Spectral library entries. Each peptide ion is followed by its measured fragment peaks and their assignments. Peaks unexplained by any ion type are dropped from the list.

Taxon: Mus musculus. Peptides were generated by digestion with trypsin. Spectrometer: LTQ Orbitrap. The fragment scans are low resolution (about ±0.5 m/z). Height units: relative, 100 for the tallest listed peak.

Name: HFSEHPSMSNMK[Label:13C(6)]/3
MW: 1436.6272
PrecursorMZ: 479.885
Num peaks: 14
319.58 11 b5^2+
400.74 100 y7^2+
501.12 9 b4
577.42 19 y10^2+
616.25 9 y5
620.19 8 b5-H2O
638.10 44 b5
639.13 11 b5 13C
643.33 8 b11^2+
650.81 26 y11^2+
703.22 11 y6
782.27 3 y7-H2O
800.26 13 y7
801.28 4 y7 13C
Posterior probability: 99%